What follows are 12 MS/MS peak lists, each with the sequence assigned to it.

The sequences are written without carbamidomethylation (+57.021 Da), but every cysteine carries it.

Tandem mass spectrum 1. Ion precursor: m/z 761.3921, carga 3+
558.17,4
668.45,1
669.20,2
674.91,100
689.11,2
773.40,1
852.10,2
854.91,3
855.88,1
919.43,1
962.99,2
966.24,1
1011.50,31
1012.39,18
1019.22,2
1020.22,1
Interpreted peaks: [(674.91, "y18^3"), (854.91, "y15^2"), (962.99, "y17^2"), (1011.50, "y18^2")]
Plausible peptides: {"FLPSEYGTDVDYAKPLEPLK": "fairly confident, 90%"}
Theoretical neutral mass: 2281.1518 Da
Error: +1.2 ppm
Bond coverage: 3 of 19
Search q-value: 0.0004
Protein match: NmrA-like domain-containing protein (KP509_04G042100, A0A8T2USD5)
Position in protein: 168-187

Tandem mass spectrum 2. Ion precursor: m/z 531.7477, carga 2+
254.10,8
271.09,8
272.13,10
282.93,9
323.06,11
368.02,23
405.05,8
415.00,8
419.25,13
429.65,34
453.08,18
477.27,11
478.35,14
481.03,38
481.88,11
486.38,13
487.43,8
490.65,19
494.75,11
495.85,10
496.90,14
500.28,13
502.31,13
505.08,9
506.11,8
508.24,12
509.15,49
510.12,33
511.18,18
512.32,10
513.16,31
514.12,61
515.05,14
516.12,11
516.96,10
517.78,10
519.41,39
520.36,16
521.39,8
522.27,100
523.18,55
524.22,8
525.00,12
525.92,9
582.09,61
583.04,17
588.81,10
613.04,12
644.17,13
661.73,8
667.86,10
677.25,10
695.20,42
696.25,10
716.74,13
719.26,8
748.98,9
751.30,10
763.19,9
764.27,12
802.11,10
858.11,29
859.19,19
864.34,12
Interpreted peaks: [(368.02, "b3"), (419.25, "y3"), (429.65, "y6^2"), (481.03, "b4"), (481.88, "b4 isotope"), (522.27, "precursor-H2O^2"), (582.09, "y4"), (583.04, "y4 isotope"), (644.17, "b5"), (695.20, "y5"), (696.25, "y5 isotope"), (858.11, "y6"), (859.19, "y6 isotope")]
Plausible peptides: {"GFYIYDER": "fairly confident, 95%"}
Theoretical neutral mass: 1061.4818 Da
Error: -0.9 ppm
Bond coverage: 4 of 7
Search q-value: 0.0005

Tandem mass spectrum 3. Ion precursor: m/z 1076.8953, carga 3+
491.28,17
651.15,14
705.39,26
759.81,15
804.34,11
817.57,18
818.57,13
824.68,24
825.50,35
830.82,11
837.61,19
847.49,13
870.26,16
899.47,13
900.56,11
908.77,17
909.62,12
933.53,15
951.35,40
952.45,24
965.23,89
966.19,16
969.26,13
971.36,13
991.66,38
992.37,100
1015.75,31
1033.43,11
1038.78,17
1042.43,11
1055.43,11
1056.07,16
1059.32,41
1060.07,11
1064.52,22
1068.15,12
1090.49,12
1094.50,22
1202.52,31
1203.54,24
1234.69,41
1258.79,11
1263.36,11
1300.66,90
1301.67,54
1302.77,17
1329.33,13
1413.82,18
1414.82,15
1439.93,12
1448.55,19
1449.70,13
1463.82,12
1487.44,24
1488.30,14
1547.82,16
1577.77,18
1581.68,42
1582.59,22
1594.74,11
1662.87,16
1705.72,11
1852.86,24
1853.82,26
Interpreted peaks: [(491.28, "y5"), (651.15, "y13^2"), (705.39, "y7"), (847.49, "y9"), (899.47, "b17-H2O^2"), (908.77, "b17^2"), (965.23, "b18^2"), (969.26, "y19^2"), (1015.75, "y29^3"), (1042.43, "b10"), (1090.49, "y11"), (1094.50, "y21^2"), (1300.66, "y13"), (1301.67, "y13 isotope"), (1413.82, "y14"), (1414.82, "y14 isotope"), (1487.44, "y28^2")]
Plausible peptides: {"LAAPM[Oxidation]DTINVHLHEGSILPLQDAALTSSAAR": "fairly confident, 90%"}
Theoretical neutral mass: 3227.6609 Da
Error: +1.0 ppm
Bond coverage: 10 of 30
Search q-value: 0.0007
Protein match: alpha-glucosidase (KP509_08G047500, A0A8T2U6J1)
Position in protein: 719-749

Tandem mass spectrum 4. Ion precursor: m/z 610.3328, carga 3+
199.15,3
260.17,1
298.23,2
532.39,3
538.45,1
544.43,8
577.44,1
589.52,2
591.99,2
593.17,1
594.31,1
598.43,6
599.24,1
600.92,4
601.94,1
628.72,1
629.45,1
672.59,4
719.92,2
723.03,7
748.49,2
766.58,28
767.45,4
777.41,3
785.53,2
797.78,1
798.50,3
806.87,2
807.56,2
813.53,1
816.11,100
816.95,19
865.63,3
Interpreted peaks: [(199.15, "b2"), (544.43, "y15^3"), (672.59, "y12^2"), (723.03, "y13^2"), (766.58, "y14^2"), (816.11, "y15^2"), (865.63, "y16^2")]
Plausible peptides: {"VVVSTSCSLLHTAVDLK": "confident, 99%"}
Theoretical neutral mass: 1827.9764 Da
Error: +0.1 ppm
Bond coverage: 5 of 16
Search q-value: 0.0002

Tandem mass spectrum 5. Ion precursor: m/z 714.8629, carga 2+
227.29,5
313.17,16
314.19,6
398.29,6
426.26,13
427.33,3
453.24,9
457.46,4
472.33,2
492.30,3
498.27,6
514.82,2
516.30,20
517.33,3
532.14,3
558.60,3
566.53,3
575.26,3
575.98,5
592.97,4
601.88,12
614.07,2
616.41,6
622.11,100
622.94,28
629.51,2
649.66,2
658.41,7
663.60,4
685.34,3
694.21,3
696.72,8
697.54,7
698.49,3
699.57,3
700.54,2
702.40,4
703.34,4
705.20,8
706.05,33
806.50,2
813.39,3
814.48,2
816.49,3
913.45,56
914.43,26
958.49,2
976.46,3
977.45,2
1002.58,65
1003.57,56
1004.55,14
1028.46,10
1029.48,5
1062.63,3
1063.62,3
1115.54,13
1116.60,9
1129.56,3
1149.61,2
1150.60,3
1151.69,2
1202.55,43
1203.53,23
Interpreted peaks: [(227.29, "b2"), (314.19, "b3"), (453.24, "y3"), (498.27, "b5-H2O"), (514.82, "y8^2"), (516.30, "b5"), (517.33, "b5 isotope"), (601.88, "y10^2"), (616.41, "y4"), (658.41, "y11^2"), (706.05, "precursor-H2O^2"), (813.39, "b8"), (816.49, "y6"), (913.45, "y7"), (914.43, "y7 isotope"), (958.49, "b9-H2O"), (976.46, "b9"), (977.45, "b9 isotope"), (1028.46, "y8"), (1029.48, "y8 isotope"), (1115.54, "y9"), (1116.60, "y9 isotope"), (1202.55, "y10"), (1203.53, "y10 isotope")]
Plausible peptides: {"LLSSDPVTYFMR": "confident, 99%"}
Theoretical neutral mass: 1427.7119 Da
Error: -0.4 ppm
Bond coverage: 8 of 11
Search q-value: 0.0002
Protein match: Lipoxygenase (KP509_04G085100, A0A8T2UYV8)
Position in protein: 830-841

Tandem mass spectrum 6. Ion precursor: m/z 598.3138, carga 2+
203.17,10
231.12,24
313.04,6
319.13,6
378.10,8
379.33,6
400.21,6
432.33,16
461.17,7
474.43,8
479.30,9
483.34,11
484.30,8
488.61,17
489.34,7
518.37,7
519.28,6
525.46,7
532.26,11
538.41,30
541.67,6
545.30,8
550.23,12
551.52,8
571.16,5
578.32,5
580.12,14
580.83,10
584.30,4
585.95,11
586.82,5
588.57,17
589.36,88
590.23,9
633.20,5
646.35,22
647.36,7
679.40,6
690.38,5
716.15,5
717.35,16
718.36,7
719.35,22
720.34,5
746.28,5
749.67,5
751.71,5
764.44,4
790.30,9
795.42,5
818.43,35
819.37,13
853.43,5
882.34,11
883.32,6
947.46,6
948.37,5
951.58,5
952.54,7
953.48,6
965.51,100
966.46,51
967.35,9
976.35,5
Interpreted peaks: [(203.17, "a2"), (231.12, "b2"), (319.13, "y3"), (378.10, "b3"), (432.33, "y4"), (461.17, "b4-H2O"), (474.43, "y9-H2O^2"), (479.30, "b4"), (483.34, "y9^2"), (532.26, "b5-H2O"), (545.30, "y5"), (550.23, "b5"), (589.36, "precursor-H2O^2"), (633.20, "b6-H2O"), (646.35, "y6"), (647.36, "y6 isotope"), (717.35, "y7"), (718.36, "y7 isotope"), (746.28, "b7-H2O"), (764.44, "b7"), (818.43, "y8"), (819.37, "y8 isotope"), (947.46, "y9-H2O"), (965.51, "y9"), (966.46, "y9 isotope")]
Plausible peptides: {"TEFTATIIDGK": "confident, 99%"}
Theoretical neutral mass: 1194.6132 Da
Error: -0.1 ppm
Bond coverage: 7 of 10
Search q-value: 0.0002
Protein match: Methenyltetrahydrofolate cyclohydrolase (KP509_10G022400, A0A8T2TX04)
Position in protein: 140-150

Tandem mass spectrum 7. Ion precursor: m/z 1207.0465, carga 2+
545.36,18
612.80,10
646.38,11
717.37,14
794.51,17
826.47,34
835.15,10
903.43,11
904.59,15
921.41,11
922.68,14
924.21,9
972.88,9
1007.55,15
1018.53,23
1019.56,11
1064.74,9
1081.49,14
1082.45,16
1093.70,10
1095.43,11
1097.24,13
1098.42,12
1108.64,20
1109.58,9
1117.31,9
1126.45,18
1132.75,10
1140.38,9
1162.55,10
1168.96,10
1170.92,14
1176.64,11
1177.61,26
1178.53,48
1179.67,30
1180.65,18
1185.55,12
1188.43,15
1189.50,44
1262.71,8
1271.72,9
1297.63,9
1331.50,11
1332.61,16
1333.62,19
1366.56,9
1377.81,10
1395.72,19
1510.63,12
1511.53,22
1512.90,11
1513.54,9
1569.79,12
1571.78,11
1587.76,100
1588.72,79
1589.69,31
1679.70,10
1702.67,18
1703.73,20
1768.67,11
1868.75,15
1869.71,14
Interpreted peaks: [(545.36, "y4"), (646.38, "y5"), (717.37, "y6"), (794.51, "y14^2"), (826.47, "b6"), (903.43, "y7"), (1018.53, "y8"), (1019.56, "y8 isotope"), (1064.74, "y18^2"), (1081.49, "b9"), (1332.61, "y11"), (1395.72, "b12"), (1510.63, "b13"), (1569.79, "y14-H2O"), (1587.76, "y14"), (1588.72, "y14 isotope"), (1679.70, "b14-NH3"), (1702.67, "y15"), (1703.73, "y15 isotope"), (1868.75, "b16"), (1869.71, "b16 isotope")]
Plausible peptides: {"WVDYFDPGTQSVDWATPWSR": "confident, 99%"}
Theoretical neutral mass: 2412.0811 Da
Error: -1.1 ppm
Bond coverage: 9 of 19
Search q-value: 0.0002
Protein match: Chlorophyll a-b binding protein, chloroplastic (KP509_08G051300, A0A8T2UAF0)
Position in protein: 169-188

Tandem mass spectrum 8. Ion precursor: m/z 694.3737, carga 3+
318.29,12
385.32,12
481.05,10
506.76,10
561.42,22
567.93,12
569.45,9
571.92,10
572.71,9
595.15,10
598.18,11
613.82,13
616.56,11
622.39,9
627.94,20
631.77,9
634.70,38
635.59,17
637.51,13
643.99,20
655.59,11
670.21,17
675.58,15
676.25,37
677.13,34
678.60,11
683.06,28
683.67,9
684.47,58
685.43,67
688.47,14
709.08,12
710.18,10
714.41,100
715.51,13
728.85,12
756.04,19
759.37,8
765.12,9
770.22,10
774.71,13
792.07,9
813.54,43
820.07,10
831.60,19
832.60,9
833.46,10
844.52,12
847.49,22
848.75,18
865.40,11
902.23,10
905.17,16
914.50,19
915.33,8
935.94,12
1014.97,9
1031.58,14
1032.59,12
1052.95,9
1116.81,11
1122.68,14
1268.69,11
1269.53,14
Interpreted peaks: [(385.32, "b4"), (561.42, "b10^2"), (634.70, "b11^2"), (675.58, "b12-H2O^2"), (684.47, "b12^2"), (688.47, "precursor-H2O^3"), (714.41, "y6"), (715.51, "y6 isotope"), (759.37, "b7"), (792.07, "y13^2"), (813.54, "y7"), (1031.58, "y9"), (1268.69, "b11")]
Plausible peptides: {"VVDANFIYQAFVPDLTIR": "fairly confident, 90%"}
Theoretical neutral mass: 2080.0993 Da
Error: -0.0 ppm
Bond coverage: 7 of 17
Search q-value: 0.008
Protein match: glucan endo-1,3-beta-D-glucosidase (KP509_08G034200, A0A8T2UBJ6)
Position in protein: 93-110

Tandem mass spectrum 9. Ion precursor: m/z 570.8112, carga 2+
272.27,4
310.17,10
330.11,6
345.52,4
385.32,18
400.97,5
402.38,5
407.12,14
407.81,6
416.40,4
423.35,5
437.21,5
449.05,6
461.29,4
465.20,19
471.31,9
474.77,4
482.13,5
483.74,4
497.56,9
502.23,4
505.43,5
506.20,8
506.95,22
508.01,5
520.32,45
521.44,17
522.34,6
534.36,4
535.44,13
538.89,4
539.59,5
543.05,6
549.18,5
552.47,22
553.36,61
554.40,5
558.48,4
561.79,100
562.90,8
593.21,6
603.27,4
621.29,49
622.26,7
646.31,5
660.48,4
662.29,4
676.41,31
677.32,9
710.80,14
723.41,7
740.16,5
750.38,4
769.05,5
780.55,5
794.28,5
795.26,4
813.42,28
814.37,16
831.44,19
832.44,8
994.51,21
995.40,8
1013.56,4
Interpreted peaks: [(310.17, "y2 or b5-H2O"), (423.35, "y3"), (437.21, "a6"), (465.20, "b6"), (471.31, "y9^2"), (502.23, "y4-H2O"), (506.95, "y10^2"), (520.32, "y4"), (521.44, "y4 isotope"), (535.44, "y11^2"), (561.79, "precursor-H2O^2"), (603.27, "b8-H2O"), (621.29, "b8"), (622.26, "b8 isotope"), (676.41, "y6"), (677.32, "y6 isotope"), (813.42, "y7"), (814.37, "y7 isotope"), (831.44, "b10"), (832.44, "b10 isotope"), (994.51, "b11"), (995.40, "b11 isotope")]
Plausible peptides: {"AGAGAHGVPLYK": "confident, 99%"}
Theoretical neutral mass: 1139.6087 Da
Error: -0.8 ppm
Bond coverage: 9 of 11
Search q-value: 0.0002
Protein match: phosphopyruvate hydratase (KP509_08G051400, A0A8T2UCE3)
Position in protein: 180-191

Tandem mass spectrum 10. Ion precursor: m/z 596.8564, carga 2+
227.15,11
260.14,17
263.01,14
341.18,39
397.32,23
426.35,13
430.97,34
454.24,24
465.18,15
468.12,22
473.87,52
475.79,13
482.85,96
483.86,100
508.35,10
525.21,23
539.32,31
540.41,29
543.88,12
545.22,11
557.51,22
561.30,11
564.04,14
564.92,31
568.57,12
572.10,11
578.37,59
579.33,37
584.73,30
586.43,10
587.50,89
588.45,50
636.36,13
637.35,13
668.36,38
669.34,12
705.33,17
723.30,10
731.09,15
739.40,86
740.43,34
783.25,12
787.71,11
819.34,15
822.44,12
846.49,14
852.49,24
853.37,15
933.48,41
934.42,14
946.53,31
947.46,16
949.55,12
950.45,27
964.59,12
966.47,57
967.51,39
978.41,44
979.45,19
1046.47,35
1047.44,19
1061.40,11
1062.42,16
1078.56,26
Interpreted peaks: [(227.15, "b2"), (260.14, "y2"), (341.18, "b3"), (397.32, "y3"), (426.35, "a4"), (454.24, "b4"), (468.12, "y4"), (483.86, "y9^2"), (508.35, "b5-NH3"), (525.21, "b5"), (539.32, "y5"), (587.50, "precursor-H2O^2"), (636.36, "b6-H2O"), (637.35, "b6-NH3"), (668.36, "y6"), (669.34, "y6 isotope"), (739.40, "y7"), (740.43, "y7 isotope"), (852.49, "y8"), (853.37, "y8 isotope"), (933.48, "b9"), (934.42, "b9 isotope"), (966.47, "y9"), (967.51, "y9 isotope"), (1046.47, "b10"), (1047.44, "b10 isotope")]
Plausible peptides: {"LLNLAEAAHLK": "confident, 99%"}
Theoretical neutral mass: 1191.6976 Da
Error: +0.6 ppm
Bond coverage: 9 of 10
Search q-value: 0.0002
Protein match: Glucose-6-phosphate isomerase (KP509_23G051400, A0A8T2RZS7)
Position in protein: 63-73

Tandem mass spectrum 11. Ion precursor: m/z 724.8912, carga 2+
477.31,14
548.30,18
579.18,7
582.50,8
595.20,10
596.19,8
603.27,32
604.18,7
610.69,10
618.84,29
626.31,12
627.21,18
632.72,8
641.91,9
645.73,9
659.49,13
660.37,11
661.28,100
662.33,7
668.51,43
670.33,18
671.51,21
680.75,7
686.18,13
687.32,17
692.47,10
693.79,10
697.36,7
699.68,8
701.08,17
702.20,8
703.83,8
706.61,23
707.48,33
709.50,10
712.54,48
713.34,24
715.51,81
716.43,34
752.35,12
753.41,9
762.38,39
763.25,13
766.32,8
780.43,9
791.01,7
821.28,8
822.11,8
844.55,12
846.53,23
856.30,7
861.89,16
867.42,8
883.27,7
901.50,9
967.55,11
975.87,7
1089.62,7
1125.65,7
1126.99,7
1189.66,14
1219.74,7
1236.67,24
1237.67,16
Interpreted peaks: [(477.31, "y4"), (548.30, "y5"), (618.84, "y11^2"), (661.28, "y6"), (662.33, "y6 isotope"), (668.51, "y12^2"), (670.33, "b6-NH3"), (687.32, "b6"), (715.51, "precursor-H2O^2"), (762.38, "y7"), (763.25, "y7 isotope"), (901.50, "b8"), (1089.62, "y10"), (1219.74, "y11-NH3"), (1236.67, "y11"), (1237.67, "y11 isotope")]
Plausible peptides: {"IVFNNVTIADTNK": "confident, 99%"}
Theoretical neutral mass: 1447.7671 Da
Error: +0.5 ppm
Bond coverage: 7 of 12
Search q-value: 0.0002
Protein match: DUF427 domain-containing protein (KP509_28G042300, A0A8T2RD86)
Position in protein: 34-46

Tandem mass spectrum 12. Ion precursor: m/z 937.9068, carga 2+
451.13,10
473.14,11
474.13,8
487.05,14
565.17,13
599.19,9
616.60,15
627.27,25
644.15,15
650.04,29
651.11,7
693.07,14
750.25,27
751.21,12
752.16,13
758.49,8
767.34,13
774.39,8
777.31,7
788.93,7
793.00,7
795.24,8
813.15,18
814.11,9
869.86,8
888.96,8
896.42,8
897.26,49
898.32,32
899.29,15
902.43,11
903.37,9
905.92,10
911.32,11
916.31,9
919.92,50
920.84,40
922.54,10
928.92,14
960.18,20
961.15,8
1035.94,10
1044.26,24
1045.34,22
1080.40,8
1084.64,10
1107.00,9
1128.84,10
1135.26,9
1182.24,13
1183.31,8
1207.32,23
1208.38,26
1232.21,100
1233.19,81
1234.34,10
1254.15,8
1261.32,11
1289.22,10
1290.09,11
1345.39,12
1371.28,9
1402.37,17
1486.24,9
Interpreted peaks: [(451.13, "y3"), (487.05, "b4-H2O"), (565.17, "y4"), (650.04, "b5-H2O"), (651.11, "b5-H2O isotope"), (693.07, "y5"), (750.25, "y6"), (751.21, "y6 isotope"), (813.15, "b6-H2O"), (814.11, "b6-H2O isotope"), (897.26, "y7"), (898.32, "y7 isotope"), (928.92, "precursor-H2O^2"), (960.18, "b7-H2O"), (1044.26, "y8"), (1182.24, "b9"), (1183.31, "b9 isotope"), (1207.32, "y9")]
Plausible peptides: {"EPYDYYM[Oxidation]FGQNYIR": "confident, 99%"}
Theoretical neutral mass: 1873.7981 Da
Error: +0.5 ppm
Bond coverage: 7 of 13
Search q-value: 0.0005
Protein match: glycerol-3-phosphate 1-O-acyltransferase (KP509_37G026000, A0A8T2Q7I8)
Position in protein: 182-195

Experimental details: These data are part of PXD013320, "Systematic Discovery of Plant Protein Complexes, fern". Sample source (organism): Ceratopteris richardii. enzyme=trypsin. Data acquired on Orbitrap Fusion. Fragments were measured at unit resolution, so match them within 0.5 m/z.